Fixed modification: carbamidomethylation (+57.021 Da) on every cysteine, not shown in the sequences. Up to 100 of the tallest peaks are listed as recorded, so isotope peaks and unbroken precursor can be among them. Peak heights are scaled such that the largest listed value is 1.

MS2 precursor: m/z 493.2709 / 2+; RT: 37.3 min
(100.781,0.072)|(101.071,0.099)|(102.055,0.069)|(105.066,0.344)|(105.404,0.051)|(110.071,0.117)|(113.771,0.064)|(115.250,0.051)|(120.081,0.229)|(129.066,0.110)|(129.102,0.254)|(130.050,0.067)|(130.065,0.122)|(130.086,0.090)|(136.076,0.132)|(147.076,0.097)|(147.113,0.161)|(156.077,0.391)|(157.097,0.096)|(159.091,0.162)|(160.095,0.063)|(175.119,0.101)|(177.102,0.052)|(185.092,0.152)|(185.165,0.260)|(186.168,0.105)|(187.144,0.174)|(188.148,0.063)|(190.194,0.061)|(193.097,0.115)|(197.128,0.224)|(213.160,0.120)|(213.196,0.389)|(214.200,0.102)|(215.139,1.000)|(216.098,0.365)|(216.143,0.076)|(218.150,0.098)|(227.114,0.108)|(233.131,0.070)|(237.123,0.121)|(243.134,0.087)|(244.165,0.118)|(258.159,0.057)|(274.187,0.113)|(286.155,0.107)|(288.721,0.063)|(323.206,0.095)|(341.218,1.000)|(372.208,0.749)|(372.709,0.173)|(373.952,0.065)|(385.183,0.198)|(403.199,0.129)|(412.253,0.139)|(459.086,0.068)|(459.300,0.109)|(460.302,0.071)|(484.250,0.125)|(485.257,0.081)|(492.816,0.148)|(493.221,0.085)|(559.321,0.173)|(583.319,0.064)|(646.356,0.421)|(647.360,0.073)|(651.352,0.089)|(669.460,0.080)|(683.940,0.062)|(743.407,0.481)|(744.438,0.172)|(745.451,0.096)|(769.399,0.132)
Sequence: EIPSFAPPK - very strong, 99%
Mods: none
Molecular formula: C47H72N10O13
Theoretical neutral mass: 984.5280 Da
Precursor mass error: -0.8 ppm
Cleavages seen: 7 of 8
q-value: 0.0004
Taxon: Mycobacterium tuberculosis
Observed mass: 984.527 Da
Stretches of unproven order: E1-I2
Assigned peaks: 102.055: a1 | 120.081: Imm-F | 129.102: y1-H2O | 130.086: y1-NH3 | 147.113: y1 | 157.097: PS-CO internal | 185.092: PS internal | 215.139: a2 | 216.143: a2 iso1 | 243.134: b2 | 244.165: y2 | 323.206: y3-H2O | 341.218: y3 | 372.208: y7++ | 372.709: y7++ iso1 | 403.199: PSFA internal | 412.253: y4 | 559.321: y5 | 646.356: y6 | 647.360: y6 iso1 | 743.407: y7

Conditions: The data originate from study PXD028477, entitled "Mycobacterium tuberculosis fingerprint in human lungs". The study's record names Homo sapiens and Mycobacterium tuberculosis H37Rv. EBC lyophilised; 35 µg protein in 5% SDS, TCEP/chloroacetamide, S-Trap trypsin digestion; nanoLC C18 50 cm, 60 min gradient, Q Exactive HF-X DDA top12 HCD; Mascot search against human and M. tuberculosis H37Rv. Sample conditions: material: exhaled breath condensate; extract: total protein, trypsin digest. Protease used: trypsin. MS used: Q Exactive HF-X.